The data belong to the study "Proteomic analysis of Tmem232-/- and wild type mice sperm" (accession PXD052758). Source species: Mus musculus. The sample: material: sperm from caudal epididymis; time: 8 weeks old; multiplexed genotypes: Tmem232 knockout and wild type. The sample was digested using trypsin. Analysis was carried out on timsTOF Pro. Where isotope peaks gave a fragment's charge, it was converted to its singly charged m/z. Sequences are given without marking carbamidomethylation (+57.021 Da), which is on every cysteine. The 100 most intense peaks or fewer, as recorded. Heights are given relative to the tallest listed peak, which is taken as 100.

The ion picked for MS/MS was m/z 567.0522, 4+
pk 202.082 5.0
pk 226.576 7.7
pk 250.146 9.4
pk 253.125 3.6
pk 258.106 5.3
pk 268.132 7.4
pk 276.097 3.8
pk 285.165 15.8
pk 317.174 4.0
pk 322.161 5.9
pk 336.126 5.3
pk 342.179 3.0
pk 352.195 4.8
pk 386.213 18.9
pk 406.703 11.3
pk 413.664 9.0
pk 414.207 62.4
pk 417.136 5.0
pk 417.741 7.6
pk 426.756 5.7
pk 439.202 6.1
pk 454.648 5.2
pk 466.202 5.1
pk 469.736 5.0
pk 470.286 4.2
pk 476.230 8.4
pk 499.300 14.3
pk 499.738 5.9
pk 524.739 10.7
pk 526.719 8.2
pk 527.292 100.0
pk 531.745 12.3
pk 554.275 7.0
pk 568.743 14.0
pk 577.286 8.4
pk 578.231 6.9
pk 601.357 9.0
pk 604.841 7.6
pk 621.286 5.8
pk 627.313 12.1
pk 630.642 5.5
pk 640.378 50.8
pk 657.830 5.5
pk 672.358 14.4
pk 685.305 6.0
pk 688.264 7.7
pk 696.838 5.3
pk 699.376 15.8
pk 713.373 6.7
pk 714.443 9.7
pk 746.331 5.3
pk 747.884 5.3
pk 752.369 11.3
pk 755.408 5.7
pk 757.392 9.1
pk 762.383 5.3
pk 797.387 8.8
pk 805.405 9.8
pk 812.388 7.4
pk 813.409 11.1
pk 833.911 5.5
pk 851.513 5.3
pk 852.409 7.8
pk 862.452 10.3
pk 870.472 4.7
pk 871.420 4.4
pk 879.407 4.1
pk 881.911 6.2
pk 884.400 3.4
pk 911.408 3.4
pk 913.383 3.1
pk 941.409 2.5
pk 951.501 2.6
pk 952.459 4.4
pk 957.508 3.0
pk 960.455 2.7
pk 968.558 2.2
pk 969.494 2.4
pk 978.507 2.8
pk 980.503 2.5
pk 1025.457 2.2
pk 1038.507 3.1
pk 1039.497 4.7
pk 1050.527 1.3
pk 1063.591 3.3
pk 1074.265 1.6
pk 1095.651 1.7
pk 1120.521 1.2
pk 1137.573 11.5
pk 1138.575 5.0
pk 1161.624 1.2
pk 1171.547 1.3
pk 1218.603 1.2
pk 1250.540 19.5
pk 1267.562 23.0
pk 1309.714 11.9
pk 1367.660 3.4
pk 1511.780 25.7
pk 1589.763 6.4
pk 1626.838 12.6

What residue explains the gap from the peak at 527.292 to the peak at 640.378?
The gap equals 113.086 and corresponds to leucine or isoleucine (L/I), which has a residue mass of 113.084.

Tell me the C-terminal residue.
K (lysine).

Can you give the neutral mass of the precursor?
(m/z − 1.00728) × 4 = 2264.180 Da.

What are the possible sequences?
RQELINDSTNKDHLNQVIK
Confidence in the match: secure

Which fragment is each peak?
m/z 601.357: y5
m/z 714.443: y6
m/z 851.513: y7
m/z 604.841: y10(2+)
m/z 1309.714: y11
m/z 1511.780: y13
m/z 813.409: y14(2+)
m/z 285.165: b2
m/z 414.207: b3
m/z 527.292: b4
m/z 640.378: b5
m/z 1171.547: b10
m/z 470.286: y4-NH3
m/z 417.741: y7-NH3(2+)
m/z 747.884: y13-NH3(2+)
m/z 852.409: b7-NH3
m/z 469.736: b8-H2O(2+)
m/z 1039.497: b9-H2O
m/z 577.286: b10-H2O(2+)
m/z 386.213: a3
m/z 258.106: internal-QE